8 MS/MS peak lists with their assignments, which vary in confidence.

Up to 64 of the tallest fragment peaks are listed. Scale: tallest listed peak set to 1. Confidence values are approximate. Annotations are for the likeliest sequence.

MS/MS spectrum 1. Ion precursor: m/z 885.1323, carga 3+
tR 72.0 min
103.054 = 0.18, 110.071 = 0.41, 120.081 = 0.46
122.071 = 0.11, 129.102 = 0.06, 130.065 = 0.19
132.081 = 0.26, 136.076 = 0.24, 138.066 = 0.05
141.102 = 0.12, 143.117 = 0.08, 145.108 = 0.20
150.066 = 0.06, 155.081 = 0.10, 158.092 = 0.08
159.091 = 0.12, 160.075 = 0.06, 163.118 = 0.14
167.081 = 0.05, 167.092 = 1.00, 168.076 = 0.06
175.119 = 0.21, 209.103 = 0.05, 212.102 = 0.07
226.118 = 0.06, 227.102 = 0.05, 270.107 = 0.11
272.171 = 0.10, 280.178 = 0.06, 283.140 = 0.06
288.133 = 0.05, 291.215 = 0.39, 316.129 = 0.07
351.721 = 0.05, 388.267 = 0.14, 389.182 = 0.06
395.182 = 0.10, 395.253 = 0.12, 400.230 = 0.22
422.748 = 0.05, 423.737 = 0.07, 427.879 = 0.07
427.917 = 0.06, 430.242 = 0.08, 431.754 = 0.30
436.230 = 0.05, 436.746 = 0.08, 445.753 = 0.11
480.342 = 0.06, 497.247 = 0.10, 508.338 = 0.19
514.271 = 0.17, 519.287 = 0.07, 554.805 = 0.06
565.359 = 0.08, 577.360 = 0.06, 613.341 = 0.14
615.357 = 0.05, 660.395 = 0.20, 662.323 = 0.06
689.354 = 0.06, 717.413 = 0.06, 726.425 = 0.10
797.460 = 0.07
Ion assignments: 110.07 -> imm. H; 120.08 -> imm. F; 145.11 -> tag ion; 158.09 -> y1-17; 175.12 -> y1; 226.12 -> int APG; 270.11 -> int PGD; 395.25 -> b2; 400.23 -> y3; 436.75 -> b6-18^2; 445.75 -> b6^2; 480.34 -> a3; 497.25 -> y4-17; 508.34 -> b3; 514.27 -> y4; 519.29 -> b7^2; 554.81 -> b8^2; 577.36 -> b4-18; 613.34 -> y5; 689.35 -> b11^2; 726.43 -> y6; 797.46 -> y7
Match: [iTRAQ4plex]-HLISTH[Carbamidomethyl]FAPGDFQGFALVNPQR, moderate, 70%

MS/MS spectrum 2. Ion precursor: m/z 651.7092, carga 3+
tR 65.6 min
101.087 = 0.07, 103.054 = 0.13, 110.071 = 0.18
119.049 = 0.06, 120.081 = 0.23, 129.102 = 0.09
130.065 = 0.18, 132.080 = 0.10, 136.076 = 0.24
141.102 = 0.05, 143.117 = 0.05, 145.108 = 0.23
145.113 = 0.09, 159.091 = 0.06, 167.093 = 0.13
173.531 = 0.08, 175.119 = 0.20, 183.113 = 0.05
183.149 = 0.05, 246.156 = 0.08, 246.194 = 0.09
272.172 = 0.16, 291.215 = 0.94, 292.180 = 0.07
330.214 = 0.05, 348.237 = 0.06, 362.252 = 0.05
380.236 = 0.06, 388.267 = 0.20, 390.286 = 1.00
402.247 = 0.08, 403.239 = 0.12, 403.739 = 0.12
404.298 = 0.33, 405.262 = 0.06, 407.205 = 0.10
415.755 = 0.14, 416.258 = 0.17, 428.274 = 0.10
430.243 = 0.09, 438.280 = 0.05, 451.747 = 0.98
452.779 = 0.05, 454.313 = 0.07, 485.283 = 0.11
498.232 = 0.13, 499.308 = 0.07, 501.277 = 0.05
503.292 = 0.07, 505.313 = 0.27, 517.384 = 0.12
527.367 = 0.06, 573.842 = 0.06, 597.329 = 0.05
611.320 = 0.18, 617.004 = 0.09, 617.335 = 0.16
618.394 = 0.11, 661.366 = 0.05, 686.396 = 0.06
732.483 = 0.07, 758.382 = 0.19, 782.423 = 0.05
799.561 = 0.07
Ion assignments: 120.08 -> imm. F; 136.08 -> imm. Y; 145.11 -> tag ion; 291.22 -> y1; 292.18 -> b1; 390.29 -> y2; 405.26 -> b2; 451.75 -> b6^2; 498.23 -> int PREN[Deamidated]; 505.31 -> y3; 611.32 -> b9^2; 618.39 -> y4
Match: [iTRAQ4plex]-FIPREN[Deamidated]GVYLIDVK[iTRAQ4plex] with an M+1 precursor, low, 55%

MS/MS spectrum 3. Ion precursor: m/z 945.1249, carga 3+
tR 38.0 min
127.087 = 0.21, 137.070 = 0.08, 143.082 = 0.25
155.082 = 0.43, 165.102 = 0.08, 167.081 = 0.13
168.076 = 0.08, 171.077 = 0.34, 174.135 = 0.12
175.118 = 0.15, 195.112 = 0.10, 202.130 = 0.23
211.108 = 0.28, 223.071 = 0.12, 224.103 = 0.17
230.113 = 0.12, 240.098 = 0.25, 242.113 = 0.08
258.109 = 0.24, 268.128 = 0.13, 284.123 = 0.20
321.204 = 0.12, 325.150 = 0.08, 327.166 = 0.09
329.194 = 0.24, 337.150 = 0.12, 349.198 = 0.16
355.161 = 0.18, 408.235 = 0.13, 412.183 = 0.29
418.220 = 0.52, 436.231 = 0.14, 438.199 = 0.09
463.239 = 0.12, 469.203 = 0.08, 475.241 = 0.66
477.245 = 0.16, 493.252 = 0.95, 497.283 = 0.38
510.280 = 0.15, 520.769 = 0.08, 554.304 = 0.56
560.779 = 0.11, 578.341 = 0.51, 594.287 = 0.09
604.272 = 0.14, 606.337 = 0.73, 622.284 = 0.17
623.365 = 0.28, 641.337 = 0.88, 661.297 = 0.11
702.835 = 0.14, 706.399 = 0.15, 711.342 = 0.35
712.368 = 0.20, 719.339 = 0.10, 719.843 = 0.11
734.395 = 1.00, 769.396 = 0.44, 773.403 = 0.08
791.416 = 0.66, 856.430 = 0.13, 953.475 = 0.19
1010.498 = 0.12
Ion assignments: 127.09 -> int GP-28; 143.08 -> int P[Oxidation]G-28; 155.08 -> int GP; 165.10 -> y3^2; 171.08 -> int P[Oxidation]G; 174.14 -> a1; 175.12 -> y1; 202.13 -> b1; 211.11 -> int PP[Oxidation]; 224.10 -> int GSP-18; 230.11 -> int EQ-28; 240.10 -> int EQ-18; 242.11 -> int GSP; 258.11 -> int EQ; 268.13 -> int GPP[Oxidation]; 284.12 -> int PGE; 321.20 -> a2; 325.15 -> int GPP[Oxidation]G; 329.19 -> y3; 349.20 -> b2; 355.16 -> int PP[Oxidation]GS; 408.24 -> a3; 412.18 -> int PGEQ; 418.22 -> b3-18; 436.23 -> b3; 438.20 -> int P[Oxidation]GPP[Oxidation]G; 469.20 -> int PGEQG; 475.24 -> b4-18; 477.25 -> y11^2; 493.25 -> b4; 497.28 -> y5; 554.30 -> y6; 560.78 -> y13-18^2; 578.34 -> a5; 606.34 -> b5; 641.34 -> y7; 702.84 -> y16-17^2; 706.40 -> a6; 711.34 -> y16^2; 712.37 -> y8; 734.40 -> b6; 769.40 -> y9; 773.40 -> b7-18; 791.42 -> b7; 856.43 -> y10; 953.48 -> y11; 1010.50 -> y12
Match: [iTRAQ4plex]-GFSGLQGPP[Oxidation]GPP[Oxidation]GSPGEQGPSGASGPAGPR, very low, 25%; [iTRAQ4plex]-GFSGLQGPP[Oxidation]GPPGSP[Oxidation]GEQGPSGASGPAGPR, very low, 20%; [iTRAQ4plex]-GFSGLQGPPGPP[Oxidation]GSP[Oxidation]GEQGPSGASGPAGPR, very low, 15%
The site of the modification is ambiguous.

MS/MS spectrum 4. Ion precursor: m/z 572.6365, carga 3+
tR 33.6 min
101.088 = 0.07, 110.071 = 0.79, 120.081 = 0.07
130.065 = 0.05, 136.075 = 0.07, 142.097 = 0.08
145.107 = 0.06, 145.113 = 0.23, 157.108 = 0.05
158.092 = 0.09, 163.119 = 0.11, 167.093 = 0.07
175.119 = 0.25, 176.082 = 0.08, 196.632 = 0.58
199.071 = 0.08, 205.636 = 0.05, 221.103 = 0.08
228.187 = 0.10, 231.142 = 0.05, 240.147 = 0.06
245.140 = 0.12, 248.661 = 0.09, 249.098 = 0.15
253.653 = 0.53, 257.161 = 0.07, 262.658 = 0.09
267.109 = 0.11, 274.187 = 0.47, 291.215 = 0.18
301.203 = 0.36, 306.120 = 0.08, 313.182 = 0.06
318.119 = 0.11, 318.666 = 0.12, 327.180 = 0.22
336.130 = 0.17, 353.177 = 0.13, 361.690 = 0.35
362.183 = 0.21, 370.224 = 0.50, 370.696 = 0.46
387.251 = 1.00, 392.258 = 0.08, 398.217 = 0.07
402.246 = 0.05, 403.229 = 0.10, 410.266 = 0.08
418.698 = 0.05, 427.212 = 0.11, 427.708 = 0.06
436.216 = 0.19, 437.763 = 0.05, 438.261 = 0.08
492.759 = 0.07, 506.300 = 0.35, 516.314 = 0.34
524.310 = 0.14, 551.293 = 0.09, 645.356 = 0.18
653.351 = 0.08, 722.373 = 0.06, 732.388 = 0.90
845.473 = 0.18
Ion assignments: 110.07 -> imm. H; 157.11 -> y1-18; 158.09 -> y1-17; 175.12 -> y1; 249.10 -> int HE-18; 253.65 -> b3-18^2; 257.16 -> y2-17; 262.66 -> b3^2; 267.11 -> int HE; 274.19 -> y2; 318.67 -> b4-17^2; 327.18 -> b4^2; 361.69 -> b5-18^2; 362.18 -> b5-17^2; 370.22 -> b2-17; 370.70 -> b5^2; 387.25 -> b2; 403.23 -> y3; 410.27 -> int K[iTRAQ4plex]H; 427.21 -> b6-18^2; 427.71 -> b6-17^2; 436.22 -> b6^2; 492.76 -> b7^2; 506.30 -> b3-18; 516.31 -> y4; 524.31 -> b3; 645.36 -> y5; 653.35 -> b4; 722.37 -> b5-18; 732.39 -> y6; 845.47 -> y7
Match: NK[iTRAQ4plex]HESMISELEVR, very high, 99%
Theoretical neutral mass: 1714.8794 Da
Cleavages seen: 11 of 12
From protein: Myosin-11 (MYH11, P35749)

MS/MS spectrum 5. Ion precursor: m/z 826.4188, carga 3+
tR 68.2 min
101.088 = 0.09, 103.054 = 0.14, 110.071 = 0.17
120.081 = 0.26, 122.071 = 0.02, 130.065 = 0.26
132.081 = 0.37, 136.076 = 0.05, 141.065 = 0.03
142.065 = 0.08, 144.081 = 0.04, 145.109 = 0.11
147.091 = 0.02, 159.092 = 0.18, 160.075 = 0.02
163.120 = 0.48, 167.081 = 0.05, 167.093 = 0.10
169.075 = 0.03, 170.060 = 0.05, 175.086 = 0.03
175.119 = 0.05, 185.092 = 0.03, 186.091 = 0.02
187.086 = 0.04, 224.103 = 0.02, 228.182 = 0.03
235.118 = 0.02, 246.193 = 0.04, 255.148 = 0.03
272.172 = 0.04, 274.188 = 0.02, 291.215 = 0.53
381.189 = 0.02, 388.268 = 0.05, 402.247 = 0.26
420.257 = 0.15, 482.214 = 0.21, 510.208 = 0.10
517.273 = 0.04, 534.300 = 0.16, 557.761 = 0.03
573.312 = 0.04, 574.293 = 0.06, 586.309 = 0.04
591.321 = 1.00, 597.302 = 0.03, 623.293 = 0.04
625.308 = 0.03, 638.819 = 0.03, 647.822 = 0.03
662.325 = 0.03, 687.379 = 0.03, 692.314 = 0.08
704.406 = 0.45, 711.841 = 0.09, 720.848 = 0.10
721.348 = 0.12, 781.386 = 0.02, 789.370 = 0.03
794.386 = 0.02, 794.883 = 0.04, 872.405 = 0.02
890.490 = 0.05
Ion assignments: 110.07 -> imm. H; 120.08 -> imm. F; 145.11 -> tag ion; 159.09 -> imm. W; 167.08 -> int SP-18; 185.09 -> int SP; 274.19 -> y1-17; 291.22 -> y1; 402.25 -> y2-18; 420.26 -> y2; 517.27 -> y3-17; 534.30 -> y3; 573.31 -> y4-18; 574.29 -> y4-17; 591.32 -> y4; 687.38 -> y5-17; 704.41 -> y5; 711.84 -> b13-18^2; 720.85 -> b13^2; 721.35 -> b13^2 iso1; 794.39 -> b14^2; 794.88 -> b14^2 iso1; 890.49 -> y6
Match: [iTRAQ4plex]-E[Dehydrated]GFGHLSPTGTTEFWLGNEK[iTRAQ4plex], very low, 10%; [iTRAQ4plex]-EGFGHLSPTGTTE[Dehydrated]FWLGNEK[iTRAQ4plex], very low, 10%; [iTRAQ4plex]-EGFGHLS[Dehydrated]PTGTTEFWLGNEK[iTRAQ4plex], very low, 5%
The site of the modification is ambiguous.

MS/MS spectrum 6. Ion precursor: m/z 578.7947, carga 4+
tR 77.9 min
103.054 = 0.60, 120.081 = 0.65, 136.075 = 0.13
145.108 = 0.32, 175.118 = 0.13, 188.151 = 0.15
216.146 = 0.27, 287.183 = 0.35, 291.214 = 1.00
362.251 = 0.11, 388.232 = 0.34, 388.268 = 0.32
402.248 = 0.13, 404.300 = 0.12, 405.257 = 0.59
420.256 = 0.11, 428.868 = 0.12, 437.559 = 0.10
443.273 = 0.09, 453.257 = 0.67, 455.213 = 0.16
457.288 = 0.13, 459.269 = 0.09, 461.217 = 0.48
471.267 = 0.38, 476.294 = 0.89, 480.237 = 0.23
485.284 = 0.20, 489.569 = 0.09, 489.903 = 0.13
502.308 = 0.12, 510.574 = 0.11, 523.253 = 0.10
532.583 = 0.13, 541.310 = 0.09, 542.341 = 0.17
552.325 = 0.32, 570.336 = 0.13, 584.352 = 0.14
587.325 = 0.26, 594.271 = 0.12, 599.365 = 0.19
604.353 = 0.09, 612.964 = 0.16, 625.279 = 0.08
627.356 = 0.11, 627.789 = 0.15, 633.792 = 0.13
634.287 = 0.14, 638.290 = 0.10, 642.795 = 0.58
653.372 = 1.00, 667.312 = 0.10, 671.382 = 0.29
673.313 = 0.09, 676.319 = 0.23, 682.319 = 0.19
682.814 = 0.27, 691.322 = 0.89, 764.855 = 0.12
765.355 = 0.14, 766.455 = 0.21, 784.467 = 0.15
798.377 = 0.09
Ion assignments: 120.08 -> imm. F; 145.11 -> tag ion; 188.15 -> a1; 216.15 -> b1; 287.18 -> b2; 291.21 -> y1; 388.23 -> y2-17; 405.26 -> y2; 443.27 -> a4; 453.26 -> b4-18; 459.27 -> y3-17; 471.27 -> b4; 476.29 -> y3; 542.34 -> a5; 552.33 -> b5-18; 570.34 -> b5; 587.33 -> y4-17; 594.27 -> y9^2; 604.35 -> y4; 633.79 -> y10-18^2; 634.29 -> y10-17^2; 642.80 -> y10^2; 653.37 -> b6-18; 671.38 -> b6; 682.32 -> y11-18^2; 682.81 -> y11-17^2; 691.32 -> y11^2; 764.86 -> y12^2; 765.36 -> y12^2 iso1; 766.46 -> b7-18; 784.47 -> b7
Match: [iTRAQ4plex]-AAPSVTLFPPSSEELQANK[iTRAQ4plex] and a calcium ion in place of two protons (+37.947 Da), position not fixed by the fragments, high, 90%

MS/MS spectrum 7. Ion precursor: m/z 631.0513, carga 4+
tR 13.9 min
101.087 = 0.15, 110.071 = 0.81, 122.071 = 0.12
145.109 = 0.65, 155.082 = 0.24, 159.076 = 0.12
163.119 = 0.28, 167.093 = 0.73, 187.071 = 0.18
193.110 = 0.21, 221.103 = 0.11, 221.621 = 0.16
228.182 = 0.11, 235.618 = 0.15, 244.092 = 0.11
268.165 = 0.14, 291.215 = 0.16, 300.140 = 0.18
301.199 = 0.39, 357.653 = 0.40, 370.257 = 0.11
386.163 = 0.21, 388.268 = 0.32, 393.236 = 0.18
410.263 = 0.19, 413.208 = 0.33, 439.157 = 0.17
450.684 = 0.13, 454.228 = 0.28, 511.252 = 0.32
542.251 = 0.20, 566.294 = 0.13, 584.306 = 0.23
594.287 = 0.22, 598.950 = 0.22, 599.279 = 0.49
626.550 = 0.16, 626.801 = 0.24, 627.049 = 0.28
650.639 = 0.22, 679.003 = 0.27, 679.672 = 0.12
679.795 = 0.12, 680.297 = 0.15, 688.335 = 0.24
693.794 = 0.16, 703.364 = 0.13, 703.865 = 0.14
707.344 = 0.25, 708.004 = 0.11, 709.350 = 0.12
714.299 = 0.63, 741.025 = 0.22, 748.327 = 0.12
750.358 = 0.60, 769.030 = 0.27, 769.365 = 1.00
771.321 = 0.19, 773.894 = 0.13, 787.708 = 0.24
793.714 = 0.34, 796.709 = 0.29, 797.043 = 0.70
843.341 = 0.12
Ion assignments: 110.07 -> imm. H; 145.11 -> tag ion; 244.09 -> int GEG; 268.17 -> int PGL; 300.14 -> b4^2; 357.65 -> b5^2; 413.21 -> b2; 439.16 -> int HEGD; 450.68 -> b7^2; 454.23 -> int PGLGE; 511.25 -> int PGLGEG; 542.25 -> b3; 598.95 -> b13^3; 626.55 -> parent-18^4; 626.80 -> parent-17^4; 627.05 -> parent-17^4 iso1; 709.35 -> y8-18; 714.30 -> b5; 769.03 -> b19^3; 843.34 -> b6
Match: [iTRAQ4plex]-MHEGDEGPGHH[Carbamidomethyl]HK[iTRAQ4plex]PGLGEGTP, very low, 10%; [iTRAQ4plex]-MHEGDEGPGH[Carbamidomethyl]HHK[iTRAQ4plex]PGLGEGTP, very low, 10%; [iTRAQ4plex]-MHEGDEGPGHHH[Carbamidomethyl]K[iTRAQ4plex]PGLGEGTP, very low, 10%
The site of the modification is ambiguous.

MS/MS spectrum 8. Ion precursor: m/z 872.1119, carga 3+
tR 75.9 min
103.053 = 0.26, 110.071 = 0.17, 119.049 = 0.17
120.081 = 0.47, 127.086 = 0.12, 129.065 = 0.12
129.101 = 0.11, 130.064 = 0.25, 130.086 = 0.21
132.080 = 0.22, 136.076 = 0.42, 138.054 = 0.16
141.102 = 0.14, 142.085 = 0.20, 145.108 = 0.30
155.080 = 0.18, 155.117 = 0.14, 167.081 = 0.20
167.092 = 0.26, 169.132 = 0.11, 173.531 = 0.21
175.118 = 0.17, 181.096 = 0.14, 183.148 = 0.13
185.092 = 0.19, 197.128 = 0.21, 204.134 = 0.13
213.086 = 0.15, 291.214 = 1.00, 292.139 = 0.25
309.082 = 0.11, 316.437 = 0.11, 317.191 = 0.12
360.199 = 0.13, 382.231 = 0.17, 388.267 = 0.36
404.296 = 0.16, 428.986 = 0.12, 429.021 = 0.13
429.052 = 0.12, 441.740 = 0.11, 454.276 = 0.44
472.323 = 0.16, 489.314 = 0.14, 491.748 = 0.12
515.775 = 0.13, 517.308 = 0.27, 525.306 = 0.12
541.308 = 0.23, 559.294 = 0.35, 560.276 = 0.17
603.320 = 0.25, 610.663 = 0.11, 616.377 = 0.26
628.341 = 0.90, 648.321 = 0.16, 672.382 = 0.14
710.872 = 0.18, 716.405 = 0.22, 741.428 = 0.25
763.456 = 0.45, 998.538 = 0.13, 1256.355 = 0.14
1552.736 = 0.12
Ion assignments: 136.08 -> imm. Y; 145.11 -> tag ion; 291.21 -> y1; 454.28 -> y2; 541.31 -> y3; 603.32 -> b3; 628.34 -> y4; 716.41 -> b4; 741.43 -> y5; 998.54 -> y7
Match: [iTRAQ4plex]-SK[Glutaryl]ELTTEIDNNIEQISSYK[iTRAQ4plex], low, 40%

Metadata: Sample: Homo sapiens. The study examines the proteomic basis of intracranial aneurysm formation, rupture and subsequent cerebral vasospasm. Pooled brain vessel tissue and serum from three patient subgroups with intracranial aneurysm and a control group without cerebrovascular disorder were compared by iTRAQ labelling, with each run holding all four groups. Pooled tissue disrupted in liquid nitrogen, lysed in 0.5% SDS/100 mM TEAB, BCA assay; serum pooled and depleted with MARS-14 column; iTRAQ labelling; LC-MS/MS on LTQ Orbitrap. Experimental condition: material: brain vessel tissue; groups in itraq mix: control and three intracranial aneurysm subgroups (pooled). Proteins were proteolysed with trypsin. Acquisition details: instrument LTQ Orbitrap, fragmentation HCD.